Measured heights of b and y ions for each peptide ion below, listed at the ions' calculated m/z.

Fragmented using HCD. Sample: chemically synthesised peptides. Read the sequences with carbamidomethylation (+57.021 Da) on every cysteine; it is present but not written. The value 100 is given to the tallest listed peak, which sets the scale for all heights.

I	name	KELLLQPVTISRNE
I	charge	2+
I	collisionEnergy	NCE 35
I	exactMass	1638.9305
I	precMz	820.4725
  1382.800[4] y12
  1269.716[10] y11
  1156.632[28] y10
  1043.548[33] y9
  915.489[100] y8
  818.437[4] y7
  725.456[8] b6
  719.368[8] y6
  618.321[4] y5
  597.397[10] b5
  505.237[6] y4
  484.313[17] b4
  418.204[2] y3
  371.229[22] b3
  262.103[1] y2
  258.145[12] b2

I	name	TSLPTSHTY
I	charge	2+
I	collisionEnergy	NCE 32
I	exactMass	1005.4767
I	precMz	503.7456
  905.436[3] y8
  818.404[11] y7
  705.320[100] y6
  608.267[14] y5
  507.220[13] y4
  420.188[14] y3
  409.706[6] y7 2+
  353.164[48] y6 2+
  302.171[2] b3
  283.129[5] y2
  189.087[34] b2
  182.081[3] y1

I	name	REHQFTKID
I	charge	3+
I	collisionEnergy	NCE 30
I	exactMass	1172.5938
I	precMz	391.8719
  927.480[3] b7
  799.385[13] b6
  698.337[11] b5
  623.340[10] y5
  551.268[20] b4
  520.785[8] b8 2+
  476.271[15] y4
  464.243[11] b7 2+
  423.210[100] b3
  400.196[13] b6 2+
  375.224[17] y3
  349.672[15] b5 2+
  312.174[2] y5 2+
  286.151[36] b2
  276.138[52] b4 2+
  247.129[11] y2
  212.109[29] b3 2+
  134.045[37] y1

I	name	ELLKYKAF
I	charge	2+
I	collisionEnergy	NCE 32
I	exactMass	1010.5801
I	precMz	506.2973
  882.545[3] y7
  846.508[18] b7
  775.471[7] b6
  769.461[70] y6
  656.377[76] y5
  647.376[16] b5
  528.282[59] y4
  484.313[4] b4
  441.776[22] y7 2+
  423.758[26] b7 2+
  388.239[2] b6 2+
  385.234[26] y6 2+
  365.218[33] y3
  356.218[7] b3
  328.692[11] y5 2+
  243.134[62] b2
  237.123[45] y2
  166.086[100] y1

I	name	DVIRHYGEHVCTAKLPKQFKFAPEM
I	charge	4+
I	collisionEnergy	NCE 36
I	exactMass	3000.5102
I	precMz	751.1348
  1222.629[4] y10
  1206.601[6] b10
  1107.533[12] b9
  997.481[4] y8
  970.474[38] b8
  951.494[3] b24 3+
  898.465[6] y15 2+
  890.452[19] b15 2+
  876.129[15] b22 3+
  869.423[7] y7
  852.450[6] b21 3+
  841.432[7] b7
  833.910[32] b14 2+
  803.427[7] b20 3+
  784.410[10] b6
  769.862[21] b13 2+
  760.728[3] b19 3+
  734.344[18] b12 2+
  722.354[6] y6
  711.706[6] b18 3+
  683.820[24] b11 2+
  678.022[3] y17 3+
  669.019[4] b17 3+
  626.321[4] b16 3+
  621.347[15] b5
  603.804[34] b10 2+
  593.970[10] b15 3+
  554.270[100] b9 2+
  485.741[15] b8 2+
  484.288[16] b4
  447.191[10] y4
  421.219[6] b7 2+
  376.154[81] y3
  311.177[3] b5 2+
  279.101[9] y2
  215.103[9] b2
  150.058[40] y1

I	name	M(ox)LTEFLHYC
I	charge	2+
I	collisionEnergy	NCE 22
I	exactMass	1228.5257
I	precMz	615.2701
  1082.498[6] y8
  1051.492[8] b8
  969.413[100] y7
  888.428[12] b7
  868.366[31] y6
  739.323[23] y5
  592.255[19] y4
  526.250[5] b8 2+
  491.217[6] b4
  479.171[18] y3
  362.174[13] b3
  342.112[19] y2
  261.127[58] b2
  179.048[11] y1